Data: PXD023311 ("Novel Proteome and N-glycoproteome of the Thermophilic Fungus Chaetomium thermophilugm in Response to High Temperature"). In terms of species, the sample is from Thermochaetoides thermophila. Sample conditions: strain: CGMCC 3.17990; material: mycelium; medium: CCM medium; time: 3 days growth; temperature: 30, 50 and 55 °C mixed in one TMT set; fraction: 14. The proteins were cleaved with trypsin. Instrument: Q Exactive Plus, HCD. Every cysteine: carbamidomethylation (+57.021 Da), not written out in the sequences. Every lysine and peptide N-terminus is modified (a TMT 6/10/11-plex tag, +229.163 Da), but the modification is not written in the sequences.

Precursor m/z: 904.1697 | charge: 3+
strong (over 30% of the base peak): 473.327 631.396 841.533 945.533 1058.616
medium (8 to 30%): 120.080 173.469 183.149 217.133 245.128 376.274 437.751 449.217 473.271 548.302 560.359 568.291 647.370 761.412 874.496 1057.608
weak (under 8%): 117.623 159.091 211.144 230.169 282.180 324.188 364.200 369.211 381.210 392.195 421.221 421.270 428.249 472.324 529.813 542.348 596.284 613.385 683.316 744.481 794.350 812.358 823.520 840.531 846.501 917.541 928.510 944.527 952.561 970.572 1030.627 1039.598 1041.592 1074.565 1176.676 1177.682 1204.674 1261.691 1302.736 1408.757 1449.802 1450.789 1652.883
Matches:
#1 NGFVNLALPFFGFSEPIASPK	firm
Mods: only the fixed ones
Chemical formula: C125[13C]8H198N26[15N]2O32
Precursor mass error: -2.3 ppm
Share of listed intensity explained: 87%
Bonds covered: 17 of 20
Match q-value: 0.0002
Source protein: peptidylprolyl isomerase (CTHT_0030680, G0S447)
Species: Chaetomium thermophilum
Peak assignments: Imm-F (120.080), internal LP-CO (183.149), internal LP (211.144), internal PF-CO (217.133), cleaved tag (230.169), internal PF (245.128), internal ALP (282.180), internal PIAS (369.211), y1+ (376.274), internal PFF (392.195), y6++ (421.270), internal PFFG (449.217), y2+ (473.327), y3-H2O+ (542.348), b3+ (548.302), y3+ (560.359), internal PFFGF (596.284), y4-H2O+ (613.385), y4+ (631.396), b4+ (647.370), internal PFFGFS (683.316), y5+ (744.481), b5+ (761.412), y6-H2O+ (823.520), y6+ (841.533), a6+ (846.501), b6+ (874.496), a7+ (917.541), b7-NH3+ (928.510), b7+ (945.533), y7-H2O+ (952.561), y7+ (970.572), a8+ (1030.627), y8-H2O+ (1039.598), b8-NH3+ (1041.592), y8+ (1057.608), b8+ (1058.616), y9+ (1204.674), y10+ (1261.691), b10+ (1302.736), y11+ (1408.757), b11+ (1449.802), y13+ (1652.883)